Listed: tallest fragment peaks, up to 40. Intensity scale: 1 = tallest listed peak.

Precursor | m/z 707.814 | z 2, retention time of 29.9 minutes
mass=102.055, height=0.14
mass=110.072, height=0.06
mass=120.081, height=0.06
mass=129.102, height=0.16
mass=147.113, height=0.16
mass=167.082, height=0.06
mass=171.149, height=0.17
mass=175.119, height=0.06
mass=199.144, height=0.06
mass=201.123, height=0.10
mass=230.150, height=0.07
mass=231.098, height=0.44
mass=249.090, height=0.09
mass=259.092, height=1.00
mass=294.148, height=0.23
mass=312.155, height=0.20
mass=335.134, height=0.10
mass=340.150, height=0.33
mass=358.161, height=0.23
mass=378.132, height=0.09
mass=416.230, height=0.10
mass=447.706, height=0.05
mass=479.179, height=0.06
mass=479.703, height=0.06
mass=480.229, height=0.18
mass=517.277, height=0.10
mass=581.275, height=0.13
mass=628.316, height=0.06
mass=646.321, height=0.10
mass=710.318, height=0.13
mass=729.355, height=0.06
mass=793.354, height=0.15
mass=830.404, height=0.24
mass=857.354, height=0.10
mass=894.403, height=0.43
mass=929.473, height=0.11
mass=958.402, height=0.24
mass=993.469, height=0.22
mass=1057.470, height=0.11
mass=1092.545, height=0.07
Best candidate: EEVVTM[Oxidation]ETWM[Oxidation]K (very high, 99%)
Modified residues: oxidation on M6 and oxidation on M10; Formula: C60H95N13O22S2; Bonds covered: 9 of 10; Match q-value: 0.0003; Order not fixed by the main ion series: none
What each peak is: y1 +K (147.113) | y2 +M[Oxidation] (294.148) | y3 +W (480.229) | y4 +T (581.275) | y5 +E (710.318) | y6 +M[Oxidation] (857.354) | y7 +T (958.402) | y7^2 (479.703) | y8 +V (1057.470) | b2 +EE (259.092) | b3 +V (358.161) | y1-H2O (129.102) | y2-CH4SO (230.150) | y3-CH4SO (416.230) | y4-CH4SO (517.277) | y5-CH4SO (646.321) | y6-CH4SO (793.354) | y7-CH4SO (894.403) | y7-CH4SO^2 (447.706) | y8-CH4SO (993.469) | y9-CH4SO (1092.545) | b3-H2O (340.150) | a1 (102.055) | a2 (231.098) | VV-CO internal (171.149) | VV internal (199.144) | VT internal (201.123) | TM[Oxidation] internal (249.090) | TM[Oxidation]E internal (378.132) | TM[Oxidation]ET internal (479.179)

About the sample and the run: The sample analysed here came from Canis lupus familiaris. Experimental condition: strain: adipose-derived mesenchymal stem cells; material: secretome (conditioned culture medium); health: healthy donor; medium: serum-free DMEM low glucose, 48 h; extract: TCA/deoxycholate protein precipitation, trypsin digest. For digestion, trypsin was used. Instrument used: Q Exactive Plus.